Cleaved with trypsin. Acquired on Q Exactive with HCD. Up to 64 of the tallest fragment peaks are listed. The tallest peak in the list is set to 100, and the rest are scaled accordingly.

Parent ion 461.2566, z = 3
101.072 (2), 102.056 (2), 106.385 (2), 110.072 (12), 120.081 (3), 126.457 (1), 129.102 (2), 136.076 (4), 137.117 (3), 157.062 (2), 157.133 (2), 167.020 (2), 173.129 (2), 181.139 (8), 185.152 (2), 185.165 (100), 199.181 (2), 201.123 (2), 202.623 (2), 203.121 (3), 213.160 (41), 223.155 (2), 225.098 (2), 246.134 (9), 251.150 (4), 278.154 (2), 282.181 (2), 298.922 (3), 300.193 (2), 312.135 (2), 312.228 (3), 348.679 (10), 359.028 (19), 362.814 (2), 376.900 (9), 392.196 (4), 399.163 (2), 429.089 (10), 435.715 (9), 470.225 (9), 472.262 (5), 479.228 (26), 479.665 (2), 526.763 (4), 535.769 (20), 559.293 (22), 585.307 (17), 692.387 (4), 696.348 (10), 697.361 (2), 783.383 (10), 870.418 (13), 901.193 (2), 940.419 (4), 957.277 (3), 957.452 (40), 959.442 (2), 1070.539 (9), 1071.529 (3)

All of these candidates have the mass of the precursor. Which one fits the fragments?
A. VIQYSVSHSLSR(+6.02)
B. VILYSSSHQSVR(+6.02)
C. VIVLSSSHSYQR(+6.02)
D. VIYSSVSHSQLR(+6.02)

The answer is VIVLSSSHSYQR(+6.02), option C. How many b and y ions match? 4 for A, 3 for B, 16 for C and 3 for D.

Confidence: 99%
Peak assignments: a2 at 185.165, b2 at 213.160, y8 at 957.452, y8++ at 479.228, y4 at 559.293, y9++ at 535.769, y10++ at 585.307, y7 at 870.418, imm. H at 110.072, y5 at 696.348, y5++ at 348.679, y6 at 783.383, y9 at 1070.539, y7++ at 435.715, y8-H2O++ at 470.225, y1 at 181.139, y3 at 472.262, imm. Y at 136.076, y8-NH3 at 940.419, y6++ at 392.196, y9-H2O++ at 526.763, b3 at 312.228, SH internal at 225.098, LS-CO internal at 173.129, LS internal at 201.123, VLS-H2O internal at 282.181, VLS internal at 300.193, SSSH internal at 399.163, imm. Q at 101.072